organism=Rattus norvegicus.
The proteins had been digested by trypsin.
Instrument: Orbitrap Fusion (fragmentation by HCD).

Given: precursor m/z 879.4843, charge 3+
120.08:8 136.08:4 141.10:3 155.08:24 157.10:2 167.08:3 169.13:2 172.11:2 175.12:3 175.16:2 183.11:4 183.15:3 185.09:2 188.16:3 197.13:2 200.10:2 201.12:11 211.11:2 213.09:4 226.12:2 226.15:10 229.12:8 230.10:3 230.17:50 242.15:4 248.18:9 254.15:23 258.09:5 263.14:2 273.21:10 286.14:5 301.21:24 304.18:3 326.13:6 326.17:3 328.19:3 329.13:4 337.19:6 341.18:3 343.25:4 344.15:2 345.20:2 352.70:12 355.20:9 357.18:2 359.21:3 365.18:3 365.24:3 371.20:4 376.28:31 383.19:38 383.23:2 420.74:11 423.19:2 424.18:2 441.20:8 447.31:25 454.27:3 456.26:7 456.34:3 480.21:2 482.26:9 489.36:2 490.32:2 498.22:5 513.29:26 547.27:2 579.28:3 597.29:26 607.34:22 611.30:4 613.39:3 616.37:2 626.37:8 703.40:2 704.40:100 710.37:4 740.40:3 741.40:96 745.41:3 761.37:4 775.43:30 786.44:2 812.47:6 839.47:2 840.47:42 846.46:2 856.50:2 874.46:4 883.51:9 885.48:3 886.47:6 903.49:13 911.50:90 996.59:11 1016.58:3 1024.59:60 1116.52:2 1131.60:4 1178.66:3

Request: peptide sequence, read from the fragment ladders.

Precursor m/z 879.4843 at 3+ works out to 2635.431 Da neutral mass.

The y series is read from the C-terminus and starts from water plus a proton (19.018):
y1 376.28: +357.26 = K(+229.16)
y2 447.31: +71.03 = A
y3 607.34: +160.03 = C(+57.02)
y4 704.40: +97.06 = P
y5 775.43: +71.03 = A
y6 903.49: +128.06 = Q
y7 1016.58: +113.09 = L/I
y8 1131.60: +115.02 = D
Spacing between the final y ion and MH+: 1504.84 = an unresolved gap

The b-ion series, read from the N-terminus, with a start of 1.007 (one proton):
b1 301.21: +300.20 = A with the terminal +229.16
b3 513.29: +212.08 = a gap, perhaps D + P
b4 626.37: +113.08 = L/I
b5 741.40: +115.03 = D
b6 840.47: +99.07 = V
b7 911.50: +71.03 = A
b8 1024.59: +113.09 = L/I
b10 1178.66: +154.07 = a gap, perhaps G + P

Across the two ladders, b 1178.66 to the complement of y 1131.60: 327.19 = an unresolved gap

These steps get as far as (tmt)-A[212.08 Da]LDVAL[154.07 Da][327.19 Da]DLQAPC(cam)AK(tmt), leaving the gaps open. Any L could be I.

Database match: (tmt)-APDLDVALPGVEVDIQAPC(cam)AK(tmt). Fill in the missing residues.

PD accounts for the 212.08 gap (calc. 212.080).
PG accounts for the 154.07 gap (calc. 154.074).
VEV accounts for the 327.19 gap (calc. 327.179).
The whole peptide comes to 2635.430 Da, against 2635.431 measured.

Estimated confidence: 99%
Fragment assignments: 376.28 -> y1+, 447.31 -> y2+, 607.34 -> y3+, 304.18 -> y3++, 704.40 -> y4+, 352.70 -> y4++, 775.43 -> y5+, 903.49 -> y6+, 1016.58 -> y7+, 1131.60 -> y8+, 301.21 -> b1+, 513.29 -> b3+, 626.37 -> b4+, 741.40 -> b5+, 840.47 -> b6+, 911.50 -> b7+, 1024.59 -> b8+, 1178.66 -> b10+, 886.47 -> y6-NH3+, 273.21 -> a1+, 812.47 -> a6+, 883.51 -> a7+, 996.59 -> a8+, 155.08 -> internal PG, 157.10 -> internal GV, 172.11 -> internal QA-CO, 185.09 -> internal PD-CO, 200.10 -> internal QA, 201.12 -> internal DL-CO, 213.09 -> internal PD, 229.12 -> internal DL, 230.10 -> internal PC(cam)-CO, 242.15 -> internal IQ, 254.15 -> internal PGV, 258.09 -> internal PC(cam), 286.14 -> internal DVA, 326.17 -> internal PDL, 328.19 -> internal LDV, 329.13 -> internal APC(cam), 344.15 -> internal DLD, 357.18 -> internal DIQ, 383.19 -> internal PGVE, 441.20 -> internal PDLD, 482.26 -> internal PGVEV, 597.29 -> internal PGVEVD, 611.30 -> internal PDLDVA, 230.17 -> cleaved tag